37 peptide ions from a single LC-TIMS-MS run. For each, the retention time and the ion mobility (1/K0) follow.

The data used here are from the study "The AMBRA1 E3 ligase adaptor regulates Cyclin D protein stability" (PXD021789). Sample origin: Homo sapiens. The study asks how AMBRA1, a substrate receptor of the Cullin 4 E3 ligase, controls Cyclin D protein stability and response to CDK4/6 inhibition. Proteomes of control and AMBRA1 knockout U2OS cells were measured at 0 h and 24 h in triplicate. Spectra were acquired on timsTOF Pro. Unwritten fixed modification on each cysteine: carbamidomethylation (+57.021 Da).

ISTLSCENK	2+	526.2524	4.7	0.855
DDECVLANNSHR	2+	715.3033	6.3	1.023
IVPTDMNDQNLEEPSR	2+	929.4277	15.6	1.086
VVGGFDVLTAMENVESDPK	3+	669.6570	30.5	0.951
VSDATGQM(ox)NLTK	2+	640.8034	4.7	0.935
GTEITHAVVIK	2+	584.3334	11.7	0.930
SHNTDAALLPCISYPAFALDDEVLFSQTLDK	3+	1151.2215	37.6	1.150
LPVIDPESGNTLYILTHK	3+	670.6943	27.5	0.955
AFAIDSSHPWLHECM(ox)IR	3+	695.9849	20.0	0.935
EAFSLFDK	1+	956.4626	20.3	1.265
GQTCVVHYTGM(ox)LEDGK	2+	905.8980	12.8	1.142
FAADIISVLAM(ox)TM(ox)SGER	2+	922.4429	30.9	1.116
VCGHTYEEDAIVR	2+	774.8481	10.7	1.054
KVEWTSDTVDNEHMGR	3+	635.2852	11.7	0.901
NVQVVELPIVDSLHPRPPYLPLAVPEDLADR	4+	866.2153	35.4	1.049
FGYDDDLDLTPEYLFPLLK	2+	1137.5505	40.0	1.256
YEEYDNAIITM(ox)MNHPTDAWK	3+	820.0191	22.9	0.958
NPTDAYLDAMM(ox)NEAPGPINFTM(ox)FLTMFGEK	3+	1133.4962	42.7	1.117
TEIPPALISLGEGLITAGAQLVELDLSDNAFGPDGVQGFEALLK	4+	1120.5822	47.2	1.118
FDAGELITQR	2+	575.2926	18.8	0.904
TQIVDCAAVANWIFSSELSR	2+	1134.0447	34.6	1.257
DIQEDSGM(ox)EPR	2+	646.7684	5.2	0.911
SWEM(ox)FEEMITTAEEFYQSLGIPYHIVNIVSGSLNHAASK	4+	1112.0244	47.0	1.203
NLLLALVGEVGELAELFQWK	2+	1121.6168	47.2	1.263
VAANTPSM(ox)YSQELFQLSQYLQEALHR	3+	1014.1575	39.8	1.166
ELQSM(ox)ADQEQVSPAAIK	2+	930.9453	13.8	1.083
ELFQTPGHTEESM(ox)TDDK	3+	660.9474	11.7	0.864
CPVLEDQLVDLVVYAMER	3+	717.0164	44.0	0.973
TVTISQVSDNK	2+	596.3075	9.4	0.910
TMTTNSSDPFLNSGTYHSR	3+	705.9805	15.6	0.906
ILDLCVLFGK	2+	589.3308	31.7	0.917
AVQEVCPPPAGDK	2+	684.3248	8.4	0.960
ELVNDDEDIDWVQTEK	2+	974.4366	21.0	1.146
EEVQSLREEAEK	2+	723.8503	8.4	1.001
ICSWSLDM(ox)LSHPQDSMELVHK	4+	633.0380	23.7	0.883
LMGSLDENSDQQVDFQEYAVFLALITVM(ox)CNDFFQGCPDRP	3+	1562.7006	46.9	1.262
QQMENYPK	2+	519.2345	4.6	0.872